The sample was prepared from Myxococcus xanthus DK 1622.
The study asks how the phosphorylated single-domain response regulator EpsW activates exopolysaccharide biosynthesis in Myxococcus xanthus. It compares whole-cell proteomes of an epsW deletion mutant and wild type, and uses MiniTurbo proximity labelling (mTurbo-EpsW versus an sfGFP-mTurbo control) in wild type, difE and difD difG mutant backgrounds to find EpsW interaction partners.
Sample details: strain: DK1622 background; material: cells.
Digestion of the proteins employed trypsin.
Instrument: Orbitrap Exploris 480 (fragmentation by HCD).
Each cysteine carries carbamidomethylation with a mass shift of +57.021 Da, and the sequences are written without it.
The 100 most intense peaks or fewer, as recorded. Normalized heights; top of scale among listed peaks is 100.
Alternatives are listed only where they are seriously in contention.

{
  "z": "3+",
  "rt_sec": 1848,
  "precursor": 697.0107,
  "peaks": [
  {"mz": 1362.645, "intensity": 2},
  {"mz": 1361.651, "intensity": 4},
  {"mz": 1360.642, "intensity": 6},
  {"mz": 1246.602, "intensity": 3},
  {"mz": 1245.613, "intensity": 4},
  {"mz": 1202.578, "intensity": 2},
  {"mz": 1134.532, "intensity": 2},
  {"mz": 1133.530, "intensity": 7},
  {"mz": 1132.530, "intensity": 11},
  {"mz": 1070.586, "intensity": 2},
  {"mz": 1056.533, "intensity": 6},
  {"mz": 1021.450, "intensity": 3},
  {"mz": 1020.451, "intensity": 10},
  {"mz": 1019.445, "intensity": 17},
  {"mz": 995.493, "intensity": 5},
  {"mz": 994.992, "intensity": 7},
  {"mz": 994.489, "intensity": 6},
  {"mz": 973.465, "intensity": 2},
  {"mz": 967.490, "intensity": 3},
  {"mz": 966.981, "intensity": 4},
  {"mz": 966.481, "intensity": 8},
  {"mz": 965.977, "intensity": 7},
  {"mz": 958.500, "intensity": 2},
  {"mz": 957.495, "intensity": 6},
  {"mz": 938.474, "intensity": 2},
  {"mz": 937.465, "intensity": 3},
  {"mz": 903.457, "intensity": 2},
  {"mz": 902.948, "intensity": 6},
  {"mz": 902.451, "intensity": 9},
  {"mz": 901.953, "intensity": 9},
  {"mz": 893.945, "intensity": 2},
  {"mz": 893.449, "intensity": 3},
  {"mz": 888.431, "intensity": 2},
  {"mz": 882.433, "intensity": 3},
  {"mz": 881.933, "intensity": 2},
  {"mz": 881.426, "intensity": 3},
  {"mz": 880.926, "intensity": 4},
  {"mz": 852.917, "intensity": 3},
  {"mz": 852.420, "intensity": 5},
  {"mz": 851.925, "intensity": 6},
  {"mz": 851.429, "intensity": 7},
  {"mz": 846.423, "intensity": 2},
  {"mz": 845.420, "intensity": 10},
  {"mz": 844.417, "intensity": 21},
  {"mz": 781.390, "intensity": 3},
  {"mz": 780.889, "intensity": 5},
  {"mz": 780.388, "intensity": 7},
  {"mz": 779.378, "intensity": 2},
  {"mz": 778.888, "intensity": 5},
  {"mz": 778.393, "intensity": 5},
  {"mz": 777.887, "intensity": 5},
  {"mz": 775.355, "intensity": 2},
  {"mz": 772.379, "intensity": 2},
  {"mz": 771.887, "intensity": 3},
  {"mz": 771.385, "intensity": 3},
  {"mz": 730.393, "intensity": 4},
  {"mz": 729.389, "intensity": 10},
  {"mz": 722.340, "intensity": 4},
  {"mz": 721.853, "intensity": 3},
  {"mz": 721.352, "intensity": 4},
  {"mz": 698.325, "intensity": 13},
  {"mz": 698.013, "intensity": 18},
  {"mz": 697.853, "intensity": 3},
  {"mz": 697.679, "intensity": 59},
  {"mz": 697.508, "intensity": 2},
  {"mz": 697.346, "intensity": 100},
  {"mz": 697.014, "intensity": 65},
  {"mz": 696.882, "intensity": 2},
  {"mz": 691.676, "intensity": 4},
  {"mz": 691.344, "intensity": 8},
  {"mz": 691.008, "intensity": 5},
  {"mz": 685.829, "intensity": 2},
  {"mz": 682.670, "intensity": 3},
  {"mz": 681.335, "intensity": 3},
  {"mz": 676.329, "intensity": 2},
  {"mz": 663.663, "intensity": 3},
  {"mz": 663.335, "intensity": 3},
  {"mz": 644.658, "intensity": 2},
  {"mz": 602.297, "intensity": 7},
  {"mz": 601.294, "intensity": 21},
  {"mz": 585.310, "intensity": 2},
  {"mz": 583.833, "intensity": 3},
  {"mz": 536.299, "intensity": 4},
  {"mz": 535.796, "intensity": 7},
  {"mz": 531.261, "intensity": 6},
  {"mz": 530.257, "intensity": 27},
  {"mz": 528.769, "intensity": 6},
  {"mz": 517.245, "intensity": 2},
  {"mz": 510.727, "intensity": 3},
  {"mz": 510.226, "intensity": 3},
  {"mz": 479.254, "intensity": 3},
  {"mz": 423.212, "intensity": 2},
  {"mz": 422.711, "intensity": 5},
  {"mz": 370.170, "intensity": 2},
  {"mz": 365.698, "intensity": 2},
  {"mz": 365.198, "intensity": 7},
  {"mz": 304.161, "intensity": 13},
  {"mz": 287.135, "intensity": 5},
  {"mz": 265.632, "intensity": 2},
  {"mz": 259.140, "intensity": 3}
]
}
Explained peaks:
a4 259.140
y4²⁺ 265.632
b4 287.135
y2 304.161
y6²⁺ 365.198
y6²⁺+i 365.698
b5-H2O 370.170
y7²⁺ 422.711
y7²⁺+i 423.212
y8²⁺ 479.254
b6-H2O 517.245
y4 530.257
y4+i 531.261
y9²⁺ 535.796
y9²⁺+i 536.299
y5 601.294
y5+i 602.297
y11²⁺ 685.829
parent-H2O³⁺ 691.008
parent-NH3³⁺ 691.344
parent-NH3³⁺+i 691.676
parent³⁺ 697.014
parent³⁺+i 697.346
parent³⁺+2i 697.679
parent³⁺+3i 698.013
y12²⁺ 721.352
y12²⁺+i 721.853
y6 729.389
y6+i 730.393
b15-H2O²⁺ 771.385
b15-H2O²⁺+i 771.887
y13²⁺ 777.887
y13²⁺+i 778.393
y13²⁺+2i 778.888
b15²⁺ 780.388
b15²⁺+i 780.889
b15²⁺+2i 781.390
y7 844.417
y7+i 845.420
y7+2i 846.423
y14²⁺ 851.429
y14²⁺+i 851.925
y14²⁺+2i 852.420
y14²⁺+3i 852.917
b9 882.433
y15²⁺ 901.953
y15²⁺+i 902.451
y15²⁺+2i 902.948
y15²⁺+3i 903.457
y16²⁺ 937.465
y8 957.495
y8+i 958.500
y17²⁺ 965.977
y17²⁺+i 966.481
y17²⁺+2i 966.981
y17²⁺+3i 967.490
y18²⁺ 994.489
y18²⁺+i 994.992
y18²⁺+2i 995.493
b10 1019.445
b10+i 1020.451
b10+2i 1021.450
y9 1070.586
b11 1132.530
b11+i 1133.530
b11+2i 1134.532
b12 1245.613
b13 1360.642
b13+i 1361.651
b13+2i 1362.645
Candidate sequences:
* TGGATFLAYDLIDKAPEER and a sodium ion in place of a proton (+21.982 Da), position not fixed by the fragments - 0.90
Precursor neutral mass: 2088.010 Da